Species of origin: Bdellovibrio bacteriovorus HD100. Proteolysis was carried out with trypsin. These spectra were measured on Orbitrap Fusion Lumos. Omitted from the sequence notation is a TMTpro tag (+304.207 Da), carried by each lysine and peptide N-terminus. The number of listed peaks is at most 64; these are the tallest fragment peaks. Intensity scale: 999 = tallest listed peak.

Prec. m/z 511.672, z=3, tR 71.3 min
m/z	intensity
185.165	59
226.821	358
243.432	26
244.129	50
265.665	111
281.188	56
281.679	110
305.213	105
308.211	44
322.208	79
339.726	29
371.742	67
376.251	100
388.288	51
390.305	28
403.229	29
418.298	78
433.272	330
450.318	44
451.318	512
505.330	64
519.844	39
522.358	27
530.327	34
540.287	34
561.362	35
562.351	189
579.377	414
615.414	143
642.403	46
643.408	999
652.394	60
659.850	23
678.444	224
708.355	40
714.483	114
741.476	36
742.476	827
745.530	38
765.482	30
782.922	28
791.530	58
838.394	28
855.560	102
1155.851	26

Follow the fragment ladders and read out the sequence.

From precursor m/z 511.672 and charge 3+, the neutral mass comes to 1531.994 Da.

The y series is read from the C-terminus and starts from water plus a proton (19.018):
y1 451.318: +432.300 = K(+304.21)
y2 579.377: +128.059 = Q
y3 678.444: +99.067 = V
y4 791.530: +113.086 = L/I
Last y ion to MH+: 741.47 = an unassigned stretch

b series from the N-terminal end, starting value H+ (1.007):
b1 376.251: +375.244 = A with the terminal +304.21
b2 433.272: +57.021 = G
b3 530.327: +97.055 = P
b4 643.408: +113.081 = L/I
b5 742.476: +99.068 = V
b6 855.560: +113.084 = L/I
Going from the last b ion to the whole peptide (MH+ minus water): 659.43 = an unassigned stretch

The assignment is AGPLVIVQK, and calculation gives its mass as 1531.995 Da. The mass differences alone cannot distinguish L from I.

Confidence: 99%
Ion assignments:
- y2-NH3(2+), 281.679
- tag ion, 305.213
- y3(2+), 339.726
- b1, 376.251
- b2, 433.272
- y1, 451.318
- b3, 530.327
- y2-NH3, 562.351
- y2, 579.377
- a4, 615.414
- b4, 643.408
- y3, 678.444
- a5, 714.483
- b5, 742.476
- y4, 791.530
- b6, 855.560
Probably mixed in: LSFLQTHLDR, charge 3, m/z 511.96; its peaks: y3 403.229, b2 505.330, y4 540.287, b3 652.394, b4 765.482